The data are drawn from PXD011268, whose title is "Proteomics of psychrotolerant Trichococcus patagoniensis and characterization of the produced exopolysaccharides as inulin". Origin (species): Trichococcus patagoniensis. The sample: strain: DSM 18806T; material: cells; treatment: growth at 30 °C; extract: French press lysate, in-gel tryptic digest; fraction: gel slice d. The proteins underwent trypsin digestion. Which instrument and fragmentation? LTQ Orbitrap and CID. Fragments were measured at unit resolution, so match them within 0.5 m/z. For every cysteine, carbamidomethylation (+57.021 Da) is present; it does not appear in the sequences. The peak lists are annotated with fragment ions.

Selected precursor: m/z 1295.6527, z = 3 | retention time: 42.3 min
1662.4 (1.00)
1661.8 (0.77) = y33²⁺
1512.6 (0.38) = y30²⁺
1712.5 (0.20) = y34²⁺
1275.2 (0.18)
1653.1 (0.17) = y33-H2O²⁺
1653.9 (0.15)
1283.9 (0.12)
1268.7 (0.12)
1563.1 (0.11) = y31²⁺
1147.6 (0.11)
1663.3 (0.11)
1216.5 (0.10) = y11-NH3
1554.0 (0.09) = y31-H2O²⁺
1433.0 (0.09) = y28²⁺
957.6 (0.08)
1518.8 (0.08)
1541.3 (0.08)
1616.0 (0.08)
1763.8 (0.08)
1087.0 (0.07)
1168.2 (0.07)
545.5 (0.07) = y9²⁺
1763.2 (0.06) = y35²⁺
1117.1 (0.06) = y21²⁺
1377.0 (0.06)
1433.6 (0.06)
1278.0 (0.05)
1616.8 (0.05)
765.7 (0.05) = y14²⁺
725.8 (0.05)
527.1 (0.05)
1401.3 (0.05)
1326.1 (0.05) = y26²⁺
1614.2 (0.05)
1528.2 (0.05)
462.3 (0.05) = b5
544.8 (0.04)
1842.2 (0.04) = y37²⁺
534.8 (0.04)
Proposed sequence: TTGTTTPTTGTNTGTTGTTITGAFIKPASGYISSPFGYR (90%)
Elemental formula: C170H266N44O60 | Calculated mass: 3883.9116 Da | Error: +6.3 ppm | Intensity explained: 44% | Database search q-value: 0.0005 | Species: Trichococcus patagoniensis | Neutral mass: 3883.936 Da | Order taken from the database: G3-T4, P7-T8, G10-T11, N12-T13, G14-T18, T19-I25, K26-G30, Y31-R39